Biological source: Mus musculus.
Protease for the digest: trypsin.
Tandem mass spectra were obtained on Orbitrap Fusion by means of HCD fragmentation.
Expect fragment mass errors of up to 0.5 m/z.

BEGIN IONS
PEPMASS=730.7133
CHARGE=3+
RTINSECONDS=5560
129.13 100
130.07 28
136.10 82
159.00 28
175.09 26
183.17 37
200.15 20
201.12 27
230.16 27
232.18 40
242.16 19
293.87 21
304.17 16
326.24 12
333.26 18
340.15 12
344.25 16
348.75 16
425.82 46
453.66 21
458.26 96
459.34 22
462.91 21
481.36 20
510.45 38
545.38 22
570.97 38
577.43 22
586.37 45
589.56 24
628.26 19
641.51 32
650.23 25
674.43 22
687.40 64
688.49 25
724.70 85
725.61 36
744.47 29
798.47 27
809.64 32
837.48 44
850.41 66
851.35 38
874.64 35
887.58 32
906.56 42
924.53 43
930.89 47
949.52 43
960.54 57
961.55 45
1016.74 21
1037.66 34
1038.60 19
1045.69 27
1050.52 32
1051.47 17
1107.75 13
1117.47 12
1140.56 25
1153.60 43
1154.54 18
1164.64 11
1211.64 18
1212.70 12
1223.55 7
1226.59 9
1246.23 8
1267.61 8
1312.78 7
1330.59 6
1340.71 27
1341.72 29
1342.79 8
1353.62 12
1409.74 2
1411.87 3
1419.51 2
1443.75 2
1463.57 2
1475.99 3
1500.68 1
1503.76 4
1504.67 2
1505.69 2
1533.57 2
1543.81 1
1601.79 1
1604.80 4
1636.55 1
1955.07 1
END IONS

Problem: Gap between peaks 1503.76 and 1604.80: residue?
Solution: It works out to 101.04, which fits threonine (T) (residue mass 101.05).

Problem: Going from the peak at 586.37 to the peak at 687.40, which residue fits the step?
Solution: The gap comes to 101.03. The residue that fits is threonine (T), residue mass 101.05.

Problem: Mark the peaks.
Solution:
175.09 y1
232.18 y2
458.26 y4
586.37 y5
293.87 y5++
687.40 y6
850.41 y7
425.82 y7++
1050.52 y9
1153.60 y10
577.43 y10++
1353.62 y12
837.48 b7
924.53 b8
462.91 b8++
1037.66 b9
1140.56 b10
570.97 b10++
1211.64 b11
1340.71 b12
1503.76 b13
1604.80 b14
1312.78 a12
344.25 y6++ or y3-NH3
510.45 b4 or b9-H2O++
906.56 b8-H2O or b16-H2O++
724.70 p-H2O+++
136.10 imm. Y
459.34 y4 iso1
688.49 y6 iso1
851.35 y7 iso1
1038.60 b9 iso1
1051.47 y9 iso1
1154.54 y10 iso1
1212.70 b11 iso1
1504.67 b13 iso1

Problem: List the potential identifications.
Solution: [Gln->pyro-Glu]-QRLETILSLCAEYTKPEGR
P(correct): 99%